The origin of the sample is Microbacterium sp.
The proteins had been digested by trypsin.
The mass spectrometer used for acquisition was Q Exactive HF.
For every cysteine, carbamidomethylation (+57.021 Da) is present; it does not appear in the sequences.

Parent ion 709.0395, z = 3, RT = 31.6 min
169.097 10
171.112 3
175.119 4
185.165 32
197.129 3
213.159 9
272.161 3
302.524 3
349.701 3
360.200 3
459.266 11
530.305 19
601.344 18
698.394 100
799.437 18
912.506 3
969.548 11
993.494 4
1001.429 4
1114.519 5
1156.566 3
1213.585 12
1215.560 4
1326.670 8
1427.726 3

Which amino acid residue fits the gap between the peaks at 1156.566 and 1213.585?
Delta = 57.019; match: glycine (G) (residue mass 57.021).

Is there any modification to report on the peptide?
No.

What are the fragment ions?
175.119 -> y1; 360.200 -> y3; 459.266 -> y4; 530.305 -> y5; 601.344 -> y6; 698.394 -> y7; 349.701 -> y7^2; 799.437 -> y8; 969.548 -> y10; 213.159 -> b2; 993.494 -> b9; 1156.566 -> b10; 1213.585 -> b11; 1326.670 -> b12; 1427.726 -> b13; 185.165 -> a2; 169.097 -> internal PA; 171.112 -> internal GL; 272.161 -> internal GLT

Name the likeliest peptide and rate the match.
{"LVKEHEADAYGLTPAAVQGR": 0.99}

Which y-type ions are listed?
y1, y3, y4, y5, y6, y7, y8 and y10.

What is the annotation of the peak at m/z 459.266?
mz=459.266; ion=y4; description=the last 4 residues (VQGR), charge 1+

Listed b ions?
b2, b9, b10, b11, b12 and b13.